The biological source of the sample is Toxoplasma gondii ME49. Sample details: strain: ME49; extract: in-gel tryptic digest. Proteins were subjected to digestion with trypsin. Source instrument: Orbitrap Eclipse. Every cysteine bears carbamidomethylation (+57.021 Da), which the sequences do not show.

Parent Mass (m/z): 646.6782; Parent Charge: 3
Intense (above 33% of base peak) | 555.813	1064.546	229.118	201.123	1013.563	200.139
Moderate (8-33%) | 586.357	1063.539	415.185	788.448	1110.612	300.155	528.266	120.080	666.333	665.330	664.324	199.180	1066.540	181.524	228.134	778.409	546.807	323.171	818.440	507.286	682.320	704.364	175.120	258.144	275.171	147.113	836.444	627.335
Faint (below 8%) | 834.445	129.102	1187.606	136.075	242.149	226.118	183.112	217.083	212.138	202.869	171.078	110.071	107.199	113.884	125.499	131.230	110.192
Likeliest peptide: DLADLVGGSPPQTTPTIQK
Match probability: 99%
Modifications: none; Theoretical neutral mass: 1937.0106 Da; Precursor error: +1.1 ppm; Intensity explained: 55%; From protein: non-specific serine/threonine protein kinase (ROP37, A0A125YK14); Residues: 324-342; Measured neutral mass: 1937.013 Da
Interpreted peaks:
ion	m/z
y10^2+	555.813
b2	229.118
a2	201.123
y9	1013.563
y5	586.357
b4	415.185
y7	788.448
y10	1110.612
b3	300.155
b5	528.266
y10-18^2+	546.807
int PPQ	323.171
y9^2+	507.286
y2-17	258.144
y2	275.171
y1	147.113
b6	627.335
y1-18	129.102
int IQ	242.149
int PQ	226.118